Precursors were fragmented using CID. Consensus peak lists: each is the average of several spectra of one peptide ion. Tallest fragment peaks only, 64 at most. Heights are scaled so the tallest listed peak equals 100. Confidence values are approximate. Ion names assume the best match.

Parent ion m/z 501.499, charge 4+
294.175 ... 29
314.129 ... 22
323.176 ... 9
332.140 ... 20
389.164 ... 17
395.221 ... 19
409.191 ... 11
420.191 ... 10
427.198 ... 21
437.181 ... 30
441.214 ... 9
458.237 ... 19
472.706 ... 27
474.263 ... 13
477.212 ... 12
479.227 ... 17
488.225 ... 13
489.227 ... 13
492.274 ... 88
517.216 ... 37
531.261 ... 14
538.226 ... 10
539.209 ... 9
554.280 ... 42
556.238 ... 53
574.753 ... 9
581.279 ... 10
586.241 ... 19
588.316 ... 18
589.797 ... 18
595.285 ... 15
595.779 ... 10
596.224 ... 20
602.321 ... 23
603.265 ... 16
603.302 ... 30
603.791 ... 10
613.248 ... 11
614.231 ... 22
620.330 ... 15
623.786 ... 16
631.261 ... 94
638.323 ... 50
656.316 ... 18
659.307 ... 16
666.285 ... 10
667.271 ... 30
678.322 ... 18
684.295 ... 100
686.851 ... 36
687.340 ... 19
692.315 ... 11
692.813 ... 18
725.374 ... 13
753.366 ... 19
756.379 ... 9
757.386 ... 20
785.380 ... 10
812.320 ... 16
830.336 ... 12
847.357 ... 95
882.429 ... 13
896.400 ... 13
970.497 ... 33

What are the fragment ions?
y2+ +FK at 294.18; y3+ +T at 395.22; y4+ +P at 492.27; y5+ +Q at 620.33; y6+ +H at 757.39; y9+ +GGV at 970.50; y10++ +H at 554.28; y11++ +A at 589.80; y12++ +P at 638.32; y13++ +P at 686.85; y13+++ at 458.24; b3+ +GHH at 332.14; b4+ +G at 389.16; b5+ +Q at 517.22; b6+ +N at 631.26; b9+ +PPA at 896.40; b13++ at 623.79; b14++ +H at 692.32; y4-H2O+ at 474.26; y5-H2O+ at 602.32; y5-NH3+ at 603.30; y11-NH3++ at 581.28; b3-H2O+ at 314.13; b6-H2O+ at 613.25; b6-NH3+ at 614.23; a5+ at 489.23; a6+ at 603.27; PAHGG internal at 420.19; HGQN internal at 437.18; b14++ M+1 at 692.81

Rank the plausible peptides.
GHHGQNPPAHGGVHQPTFK
Match confidence: 99%

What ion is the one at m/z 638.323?
The peak at m/z 638.323 is y12++: the last 12 residues (PAHGGVHQPTFK), charge 2+.

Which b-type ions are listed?
b3, b4, b5, b6, b9, b13 and b14.